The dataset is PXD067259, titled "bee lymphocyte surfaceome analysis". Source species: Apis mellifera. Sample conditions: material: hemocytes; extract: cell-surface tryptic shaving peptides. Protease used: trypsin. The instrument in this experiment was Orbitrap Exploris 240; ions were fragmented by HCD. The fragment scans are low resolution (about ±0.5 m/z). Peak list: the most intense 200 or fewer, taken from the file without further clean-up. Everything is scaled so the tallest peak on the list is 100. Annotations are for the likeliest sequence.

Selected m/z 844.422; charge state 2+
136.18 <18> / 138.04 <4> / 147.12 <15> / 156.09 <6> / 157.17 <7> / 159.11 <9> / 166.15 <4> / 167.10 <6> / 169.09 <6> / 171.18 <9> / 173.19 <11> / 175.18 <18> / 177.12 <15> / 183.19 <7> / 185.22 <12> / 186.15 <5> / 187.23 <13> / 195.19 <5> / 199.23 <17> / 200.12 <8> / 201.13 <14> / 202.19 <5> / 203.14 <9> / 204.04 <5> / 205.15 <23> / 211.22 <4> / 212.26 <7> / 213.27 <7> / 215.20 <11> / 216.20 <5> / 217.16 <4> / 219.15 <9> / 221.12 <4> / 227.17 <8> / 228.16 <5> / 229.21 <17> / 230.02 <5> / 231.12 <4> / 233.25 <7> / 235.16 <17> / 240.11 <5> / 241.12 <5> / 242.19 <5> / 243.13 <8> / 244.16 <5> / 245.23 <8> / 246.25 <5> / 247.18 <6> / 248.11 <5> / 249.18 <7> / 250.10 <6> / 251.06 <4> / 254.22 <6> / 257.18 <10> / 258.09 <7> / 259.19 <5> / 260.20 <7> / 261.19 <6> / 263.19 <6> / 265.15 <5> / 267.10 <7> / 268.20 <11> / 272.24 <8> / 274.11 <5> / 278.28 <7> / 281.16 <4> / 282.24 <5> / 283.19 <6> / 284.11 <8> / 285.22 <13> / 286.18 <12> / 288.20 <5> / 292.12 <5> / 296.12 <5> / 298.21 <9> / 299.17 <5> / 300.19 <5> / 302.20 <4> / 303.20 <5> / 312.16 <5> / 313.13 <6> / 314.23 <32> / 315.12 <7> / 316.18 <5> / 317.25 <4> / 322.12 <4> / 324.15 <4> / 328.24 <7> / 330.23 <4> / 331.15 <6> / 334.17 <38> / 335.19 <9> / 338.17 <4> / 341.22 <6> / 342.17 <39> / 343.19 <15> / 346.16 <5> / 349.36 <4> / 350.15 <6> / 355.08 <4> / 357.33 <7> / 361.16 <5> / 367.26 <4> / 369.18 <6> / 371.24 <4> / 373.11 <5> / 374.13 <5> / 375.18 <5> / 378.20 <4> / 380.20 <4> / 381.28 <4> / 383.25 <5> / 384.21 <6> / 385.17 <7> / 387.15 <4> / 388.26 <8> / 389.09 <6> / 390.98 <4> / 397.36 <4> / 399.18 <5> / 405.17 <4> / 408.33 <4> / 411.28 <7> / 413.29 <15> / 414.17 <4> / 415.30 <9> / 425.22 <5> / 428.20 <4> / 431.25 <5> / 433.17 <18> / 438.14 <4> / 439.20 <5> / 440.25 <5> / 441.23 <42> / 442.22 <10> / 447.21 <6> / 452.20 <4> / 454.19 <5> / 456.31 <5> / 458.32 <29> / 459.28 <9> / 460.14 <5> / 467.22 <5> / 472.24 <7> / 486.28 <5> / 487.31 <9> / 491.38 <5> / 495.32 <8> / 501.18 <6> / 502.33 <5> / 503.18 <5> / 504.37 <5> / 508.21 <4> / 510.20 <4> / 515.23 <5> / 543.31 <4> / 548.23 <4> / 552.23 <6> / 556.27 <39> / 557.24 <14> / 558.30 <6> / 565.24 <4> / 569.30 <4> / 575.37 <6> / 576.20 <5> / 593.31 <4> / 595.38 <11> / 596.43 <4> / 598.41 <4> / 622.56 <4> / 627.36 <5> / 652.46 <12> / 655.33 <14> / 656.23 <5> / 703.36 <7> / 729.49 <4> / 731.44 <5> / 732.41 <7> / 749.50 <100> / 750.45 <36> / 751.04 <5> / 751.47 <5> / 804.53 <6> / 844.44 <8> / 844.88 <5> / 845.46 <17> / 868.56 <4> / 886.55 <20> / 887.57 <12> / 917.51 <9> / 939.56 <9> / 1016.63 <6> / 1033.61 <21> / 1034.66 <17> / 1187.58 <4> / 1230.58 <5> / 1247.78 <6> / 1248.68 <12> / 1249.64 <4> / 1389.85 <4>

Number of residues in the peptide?
Length: 15 residues.

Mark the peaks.
y1 (175.18); y4 (458.32); y5 (595.38); y6 (652.46); y7 (749.50); y8 (886.55); y9 (1033.61); b2 (243.13); b3 (342.17); b4 (441.23); b5 (556.27); b6 (655.33); b8 (939.56); b11 (1230.58); y1-H2O (157.17); y2-NH3 (257.18); y7-H2O (731.44); y7-NH3 (732.41); b3-H2O (324.15); a2 (215.20); a3 (314.23); a4 (413.29); a6 (627.36); b4+i (442.22); y4+i (459.28); b5+i (557.24); y5+i (596.43); b6+i (656.23); y7+i (750.45); y8+i (887.57); y9+i (1034.66)

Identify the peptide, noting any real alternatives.
(-17.03)-QMVVDVFHPGHPSVR
Assignment confidence: 0.99

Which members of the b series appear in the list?
b2, b3, b4, b5, b6, b8 and b11.